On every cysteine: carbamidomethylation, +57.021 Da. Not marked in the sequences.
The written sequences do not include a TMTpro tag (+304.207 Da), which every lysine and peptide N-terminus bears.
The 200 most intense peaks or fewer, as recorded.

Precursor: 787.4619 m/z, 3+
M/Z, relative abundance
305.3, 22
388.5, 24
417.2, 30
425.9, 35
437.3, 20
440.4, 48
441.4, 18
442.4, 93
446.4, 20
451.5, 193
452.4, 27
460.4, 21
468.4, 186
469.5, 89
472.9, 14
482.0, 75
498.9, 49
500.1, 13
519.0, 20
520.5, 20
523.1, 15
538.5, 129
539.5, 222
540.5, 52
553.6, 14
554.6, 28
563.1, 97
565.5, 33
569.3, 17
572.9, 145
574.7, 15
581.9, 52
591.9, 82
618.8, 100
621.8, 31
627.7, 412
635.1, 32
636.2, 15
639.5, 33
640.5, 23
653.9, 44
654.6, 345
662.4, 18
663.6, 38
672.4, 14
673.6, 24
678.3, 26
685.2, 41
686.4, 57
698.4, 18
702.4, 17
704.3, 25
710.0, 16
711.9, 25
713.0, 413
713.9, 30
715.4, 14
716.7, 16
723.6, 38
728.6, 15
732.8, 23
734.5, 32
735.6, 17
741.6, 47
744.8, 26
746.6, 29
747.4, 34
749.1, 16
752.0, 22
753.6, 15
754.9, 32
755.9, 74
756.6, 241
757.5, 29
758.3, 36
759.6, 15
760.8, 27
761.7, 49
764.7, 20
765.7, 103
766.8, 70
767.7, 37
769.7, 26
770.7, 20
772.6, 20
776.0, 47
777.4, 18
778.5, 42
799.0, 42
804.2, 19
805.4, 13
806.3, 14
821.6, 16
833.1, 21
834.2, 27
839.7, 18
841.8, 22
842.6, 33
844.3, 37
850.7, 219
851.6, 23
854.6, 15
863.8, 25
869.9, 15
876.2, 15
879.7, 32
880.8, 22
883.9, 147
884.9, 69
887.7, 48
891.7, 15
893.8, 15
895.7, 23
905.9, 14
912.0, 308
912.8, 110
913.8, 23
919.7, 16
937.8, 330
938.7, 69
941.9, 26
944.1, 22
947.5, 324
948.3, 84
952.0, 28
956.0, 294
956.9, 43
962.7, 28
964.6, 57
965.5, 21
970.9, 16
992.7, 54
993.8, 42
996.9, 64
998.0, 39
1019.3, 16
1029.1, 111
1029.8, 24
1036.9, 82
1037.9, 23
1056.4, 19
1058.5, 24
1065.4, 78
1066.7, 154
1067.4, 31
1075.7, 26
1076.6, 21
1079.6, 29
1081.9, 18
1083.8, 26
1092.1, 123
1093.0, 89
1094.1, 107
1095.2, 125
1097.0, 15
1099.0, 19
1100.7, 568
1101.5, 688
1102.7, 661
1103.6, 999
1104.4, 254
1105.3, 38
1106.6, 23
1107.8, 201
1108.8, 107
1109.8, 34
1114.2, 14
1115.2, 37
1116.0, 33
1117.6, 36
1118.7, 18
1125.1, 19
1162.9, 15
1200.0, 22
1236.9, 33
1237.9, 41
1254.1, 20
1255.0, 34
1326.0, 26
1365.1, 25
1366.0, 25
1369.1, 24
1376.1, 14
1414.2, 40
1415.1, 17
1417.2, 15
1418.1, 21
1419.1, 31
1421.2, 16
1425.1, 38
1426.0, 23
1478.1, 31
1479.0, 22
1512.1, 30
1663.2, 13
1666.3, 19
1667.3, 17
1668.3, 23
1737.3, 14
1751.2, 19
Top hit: YAPENLDEQIKK
ID confidence: secure, 99%
Runners-up: none
Theoretical neutral mass: 2359.3569 Da | Precursor mass error: +3.0 ppm | Explained intensity: 24% | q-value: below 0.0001 | Protein: Complex I assembly factor ACAD9, mitochondrial (ACAD9, Q9H845) | Location: 589-600 | Taxon: Homo sapiens | Order not shown by the fragments: P3-E4
Marked peaks: {"627.7": "y5^2", "947.5": "y11^2", "912.0": "y10^2", "956.0": "b11^2", "539.5": "b2", "1107.8": "b7 or y4-NH3", "451.5": "y1", "468.4": "b1", "883.9": "y2", "765.7": "b4", "618.8": "b8^2 or y5-H2O^2", "563.1": "y4^2", "442.4": "y2^2", "884.9": "y2 13C", "996.9": "y3", "992.7": "b6", "540.5": "b2 13C", "741.6": "y7^2", "993.8": "b6 13C", "685.2": "y6^2", "998.0": "y3 13C", "879.7": "b5", "452.4": "y1 13C", "1369.1": "y6", "880.8": "b5 13C"}

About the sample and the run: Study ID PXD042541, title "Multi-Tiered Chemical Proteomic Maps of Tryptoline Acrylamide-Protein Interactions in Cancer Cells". Organism: Homo sapiens. Conditions of this sample: strain: Ramos; material: cells. Proteins were subjected to digestion with trypsin. Frag. method: CID. The fragment scans are low resolution (about ±0.5 m/z).